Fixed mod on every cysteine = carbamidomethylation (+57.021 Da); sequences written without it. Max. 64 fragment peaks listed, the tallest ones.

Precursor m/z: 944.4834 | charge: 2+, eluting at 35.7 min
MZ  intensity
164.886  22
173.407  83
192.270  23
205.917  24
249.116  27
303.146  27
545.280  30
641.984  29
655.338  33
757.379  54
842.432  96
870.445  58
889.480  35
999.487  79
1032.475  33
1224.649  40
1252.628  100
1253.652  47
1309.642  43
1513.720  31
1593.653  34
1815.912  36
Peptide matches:
- YRPQPIDEPGVGFGLGVS | 0.90
Molecular formula: C86H130N22O26
Monoisotopic mass: 1886.9527 Da
Precursor mass error: -0.2 ppm
Backbone bonds with an ion: 7 of 17
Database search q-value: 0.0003
Taxon: Ferrimicrobium acidiphilum
Observed mass: 1886.952 Da
Order taken from the database: Y1-Q4, P5-D7, P9-V11, F13-G14, L15-G16, V17-S18
Fragment ions:
| m/z | ion |
|---|---|
| 1252.628 | b11 |
| 842.432 | b16 2+ |
| 999.487 | b8 |
| 870.445 | b7 |
| 757.379 | b14 2+ |
| 1309.642 | b12 |
| 889.480 | y10 |
| 655.338 | b12 2+ |
| 1513.720 | b14 |
| 545.280 | b4 |
| 303.146 | b2-NH3 |

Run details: Material from Ferrimicrobium acidiphilum DSM 19497 was analysed. The study asks which respiratory proteins let the acidophilic actinobacterium Ferrimicrobium acidiphilum oxidise extracellular ferrous iron, combining in situ absorbance kinetics on intact cells with genomic and proteomic analysis. For the proteome, a single cell pellet was digested and fractionated offline into 12 fractions, each analysed by LC-MS/MS. Conditions of this sample: strain: DSM 19497; material: cells. Enzymatic digestion was performed using trypsin. Which instrument and fragmentation? Orbitrap Fusion and HCD.